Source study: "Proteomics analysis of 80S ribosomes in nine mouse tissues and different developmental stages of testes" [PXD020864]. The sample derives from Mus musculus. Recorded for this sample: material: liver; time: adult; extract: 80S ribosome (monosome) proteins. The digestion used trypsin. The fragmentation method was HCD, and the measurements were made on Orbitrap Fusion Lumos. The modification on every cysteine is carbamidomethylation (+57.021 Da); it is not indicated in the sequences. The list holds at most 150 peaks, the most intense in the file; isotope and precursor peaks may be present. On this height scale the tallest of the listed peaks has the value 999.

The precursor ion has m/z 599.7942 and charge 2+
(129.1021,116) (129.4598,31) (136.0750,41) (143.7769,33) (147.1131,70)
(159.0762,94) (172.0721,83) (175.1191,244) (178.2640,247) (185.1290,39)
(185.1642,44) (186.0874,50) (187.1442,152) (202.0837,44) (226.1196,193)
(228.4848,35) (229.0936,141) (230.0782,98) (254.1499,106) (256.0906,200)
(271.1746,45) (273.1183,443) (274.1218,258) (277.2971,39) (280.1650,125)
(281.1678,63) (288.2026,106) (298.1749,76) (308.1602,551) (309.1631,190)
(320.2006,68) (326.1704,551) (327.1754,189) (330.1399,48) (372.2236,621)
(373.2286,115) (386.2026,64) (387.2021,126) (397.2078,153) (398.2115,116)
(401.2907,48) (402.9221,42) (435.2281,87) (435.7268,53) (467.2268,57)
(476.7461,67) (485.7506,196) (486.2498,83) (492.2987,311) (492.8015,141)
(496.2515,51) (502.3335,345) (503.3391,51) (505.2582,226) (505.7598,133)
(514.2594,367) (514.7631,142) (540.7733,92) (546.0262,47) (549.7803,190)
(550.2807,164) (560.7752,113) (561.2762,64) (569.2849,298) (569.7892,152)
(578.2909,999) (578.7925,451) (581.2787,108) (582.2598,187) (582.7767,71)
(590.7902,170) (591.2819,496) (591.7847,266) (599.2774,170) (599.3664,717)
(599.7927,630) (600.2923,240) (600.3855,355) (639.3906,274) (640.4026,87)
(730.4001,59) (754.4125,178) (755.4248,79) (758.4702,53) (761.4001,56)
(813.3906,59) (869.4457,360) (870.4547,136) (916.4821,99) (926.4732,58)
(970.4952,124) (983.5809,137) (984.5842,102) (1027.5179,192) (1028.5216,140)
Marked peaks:
172.07 → b2
175.12 → y1
229.09 → b3
271.17 → y2-NH3
288.20 → y2
320.20 → y5++
330.14 → b4
401.29 → y3
435.23 → y7++
435.73 → y7++ iso1
467.23 → DHTL internal
476.75 → y8-H2O++
485.75 → y8++
486.25 → y8++ iso1
502.33 → y4
503.34 → y4 iso1
505.26 → y9-H2O++
505.76 → y9-H2O++ iso1
514.26 → y9++
514.76 → y9++ iso1
540.77 → y10-H2O++
549.78 → y10++
550.28 → y10++ iso1
590.79 → prec-H2O++
591.28 → prec-NH3++
591.78 → prec-NH3++ iso1
599.79 → prec++
600.29 → prec++ iso1
639.39 → y5
754.41 → y6
869.45 → y7
870.45 → y7 iso1
970.50 → y8
1027.52 → y9
1028.52 → y9 iso1
Best candidate: [Carbamyl]-GAGTDDHTLIR (confidence 0.85)
PTMs: carbamylation on the N-terminus
Formula: C48H79N17O19
Theoretical neutral mass: 1197.5738 Da
Precursor mass error: +0.0 ppm
Explained intensity: 38%
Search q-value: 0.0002
Taxon: Mus musculus
Residues whose order the peaks leave open: none